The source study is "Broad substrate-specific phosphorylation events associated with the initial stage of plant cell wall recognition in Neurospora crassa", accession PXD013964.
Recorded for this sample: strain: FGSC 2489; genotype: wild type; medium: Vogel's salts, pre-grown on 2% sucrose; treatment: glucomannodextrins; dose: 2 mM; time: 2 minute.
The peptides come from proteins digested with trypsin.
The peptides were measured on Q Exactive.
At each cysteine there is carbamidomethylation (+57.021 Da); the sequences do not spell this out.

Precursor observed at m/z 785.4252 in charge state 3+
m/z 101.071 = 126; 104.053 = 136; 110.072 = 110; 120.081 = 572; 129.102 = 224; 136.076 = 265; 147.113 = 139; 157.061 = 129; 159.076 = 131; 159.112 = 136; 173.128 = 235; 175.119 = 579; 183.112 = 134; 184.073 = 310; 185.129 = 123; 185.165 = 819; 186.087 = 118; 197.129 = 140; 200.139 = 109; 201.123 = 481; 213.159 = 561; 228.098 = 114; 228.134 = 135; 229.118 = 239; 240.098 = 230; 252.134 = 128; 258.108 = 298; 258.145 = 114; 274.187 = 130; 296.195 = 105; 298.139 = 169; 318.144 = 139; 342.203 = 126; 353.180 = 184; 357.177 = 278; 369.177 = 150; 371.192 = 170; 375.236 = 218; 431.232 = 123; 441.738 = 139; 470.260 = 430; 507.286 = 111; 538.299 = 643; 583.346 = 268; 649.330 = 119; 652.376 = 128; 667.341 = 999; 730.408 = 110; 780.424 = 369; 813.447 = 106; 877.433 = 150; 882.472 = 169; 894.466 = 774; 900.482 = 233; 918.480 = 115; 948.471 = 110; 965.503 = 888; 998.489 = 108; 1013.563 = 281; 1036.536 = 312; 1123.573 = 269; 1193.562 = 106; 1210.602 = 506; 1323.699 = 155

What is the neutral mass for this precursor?
Subtract 1.00728 from the m/z and multiply the result by 3: 2353.254 Da.

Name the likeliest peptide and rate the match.
  IVEQIFTSILSSAANIEYTVR (0.99)

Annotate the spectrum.
mz,ion
175.119,y1
274.187,y2
375.236,y3
538.299,y4
667.341,y5
780.424,y6
894.466,y7
965.503,y8
1036.536,y9
1123.573,y10
1210.602,y11
1323.699,y12
213.159,b2
342.203,b3
470.260,b4
583.346,b5
730.408,b6
918.480,b8
649.330,y5-18
877.433,y7-17
948.471,y8-17
1193.562,y11-17
813.447,b7-18
900.482,b8-18
1013.563,b9-18
185.165,a2
159.076,internal SA
173.128,internal SI-28
183.112,internal SI-18
186.087,internal AN
200.139,internal NI-28
201.123,internal SI
228.134,internal NI
229.118,internal VE
240.098,internal EQ-18
258.108,internal EQ
353.180,internal EQI-18
357.177,internal VEQ
371.192,internal EQI
101.071,Q immonium
120.081,F immonium
136.076,Y immonium

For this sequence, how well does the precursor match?
The calculated m/z equals 785.4249; accordingly, the error equals +0.4 ppm.